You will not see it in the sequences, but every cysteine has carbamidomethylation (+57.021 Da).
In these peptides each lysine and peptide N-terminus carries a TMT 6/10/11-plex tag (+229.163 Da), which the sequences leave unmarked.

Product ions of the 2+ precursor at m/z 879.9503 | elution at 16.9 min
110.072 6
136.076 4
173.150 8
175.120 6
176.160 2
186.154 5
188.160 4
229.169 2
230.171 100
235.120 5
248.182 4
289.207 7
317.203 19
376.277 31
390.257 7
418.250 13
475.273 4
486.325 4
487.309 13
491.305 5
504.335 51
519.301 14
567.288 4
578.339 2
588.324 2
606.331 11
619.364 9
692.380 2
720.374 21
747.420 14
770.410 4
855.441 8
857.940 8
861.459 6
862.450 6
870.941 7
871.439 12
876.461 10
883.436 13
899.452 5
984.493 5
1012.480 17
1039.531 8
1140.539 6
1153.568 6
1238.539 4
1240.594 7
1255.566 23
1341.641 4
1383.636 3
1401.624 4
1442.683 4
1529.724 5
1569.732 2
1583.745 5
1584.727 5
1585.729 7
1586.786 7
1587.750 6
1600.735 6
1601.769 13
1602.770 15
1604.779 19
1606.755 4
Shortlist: {"STTSNYEQDQK": "99%"}
Calculated mass: 1757.8838 Da
Mass error: +1.3 ppm
Matched intensity: 71%
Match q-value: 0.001
Protein match: Fibronectin (FN1, P02751)
Position in protein: 387-397
Observed mass: 1757.886 Da
Peak assignments:
mz,ion
230.171,cleaved tag
504.335,y2
376.277,y1
1255.566,b9
720.374,b5
317.203,b1
1012.480,b7
519.301,b3
747.420,y4
487.309,y2-NH3
883.436,b6
418.250,b2
871.439,precursor-NH3^2
606.331,b4
876.461,y5
619.364,y3
1039.531,y6
855.441,a6
289.207,a1
390.257,a2
870.941,precursor-H2O^2
1240.594,y8
1140.539,b8
1153.568,y7
491.305,a3
1341.641,y9
136.076,immonium Y
486.325,y2-H2O
1238.539,b9-NH3
1383.636,b10
578.339,a4
588.324,b4-H2O
692.380,a5

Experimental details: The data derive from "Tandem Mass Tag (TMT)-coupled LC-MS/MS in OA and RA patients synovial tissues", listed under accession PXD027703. Organism of origin: Homo sapiens. Sample conditions: run type: fraction series; material: synovial tissue; mixed groups: rheumatoid arthritis pools and osteoarthritis pools; extract: high pH reversed-phase peptide fraction. The protein sample was treated with trypsin for digestion. Fragmentation by HCD; spectra measured on Q Exactive.